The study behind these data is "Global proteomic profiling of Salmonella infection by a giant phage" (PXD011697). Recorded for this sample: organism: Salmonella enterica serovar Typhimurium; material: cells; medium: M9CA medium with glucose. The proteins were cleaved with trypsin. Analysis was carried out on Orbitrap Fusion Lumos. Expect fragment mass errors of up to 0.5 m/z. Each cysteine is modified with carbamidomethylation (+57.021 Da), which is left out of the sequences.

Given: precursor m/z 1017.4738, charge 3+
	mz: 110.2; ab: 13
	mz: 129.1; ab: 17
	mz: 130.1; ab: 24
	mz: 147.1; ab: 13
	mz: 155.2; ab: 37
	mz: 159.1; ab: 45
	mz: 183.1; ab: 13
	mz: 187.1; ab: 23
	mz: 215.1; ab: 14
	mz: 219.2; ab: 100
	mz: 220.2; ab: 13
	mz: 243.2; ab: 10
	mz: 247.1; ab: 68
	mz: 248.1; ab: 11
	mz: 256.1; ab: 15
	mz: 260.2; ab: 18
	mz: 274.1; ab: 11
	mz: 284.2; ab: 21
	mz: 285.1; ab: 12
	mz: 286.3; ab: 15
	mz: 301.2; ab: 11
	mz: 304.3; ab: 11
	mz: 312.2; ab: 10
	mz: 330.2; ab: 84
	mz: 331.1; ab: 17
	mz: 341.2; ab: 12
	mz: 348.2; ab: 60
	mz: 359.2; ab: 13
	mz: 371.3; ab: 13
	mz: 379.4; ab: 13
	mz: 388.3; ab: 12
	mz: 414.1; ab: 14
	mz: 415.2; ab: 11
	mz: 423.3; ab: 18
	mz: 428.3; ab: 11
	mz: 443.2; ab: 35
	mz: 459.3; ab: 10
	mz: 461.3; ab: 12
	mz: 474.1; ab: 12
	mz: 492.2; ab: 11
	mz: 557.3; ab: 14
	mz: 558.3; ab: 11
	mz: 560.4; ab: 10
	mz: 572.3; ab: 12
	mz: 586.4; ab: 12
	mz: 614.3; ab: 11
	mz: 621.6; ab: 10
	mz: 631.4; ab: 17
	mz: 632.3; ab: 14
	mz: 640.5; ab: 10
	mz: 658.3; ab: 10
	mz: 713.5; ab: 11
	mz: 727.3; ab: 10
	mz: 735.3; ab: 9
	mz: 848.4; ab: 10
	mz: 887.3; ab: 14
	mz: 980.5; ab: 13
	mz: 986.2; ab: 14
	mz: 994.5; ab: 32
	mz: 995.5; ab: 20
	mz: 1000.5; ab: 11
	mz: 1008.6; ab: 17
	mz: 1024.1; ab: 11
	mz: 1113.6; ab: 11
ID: M[+15.9949]VTLWGDDASWLLDGENHPHEAHYLK
Confidence: 90%
Next best: n/a
Chemical formula: C137H196N36O42S
Explained intensity: 53%
Cleavages seen: 11 of 25
Precursor neutral mass: 3049.400 Da
Ion assignments: 219.2 = a2+ | 330.2 = b3-H2O+ | 247.1 = b2+ | 348.2 = b3+ | 159.1 = W immonium | 443.2 = b4-H2O+ | 994.5 = y8+ | 130.1 = y1-NH3+ | 995.5 = y8+ M+1 | 260.2 = y2+ | 423.3 = y3+ | 129.1 = y1-H2O+ | 631.4 = y5+ | 887.3 = y15++ | 110.2 = H immonium | 147.1 = y1+ | 980.5 = y16++ | 461.3 = b4+ | 1113.6 = y9-H2O+ | 560.4 = y4+ | 243.2 = y2-NH3+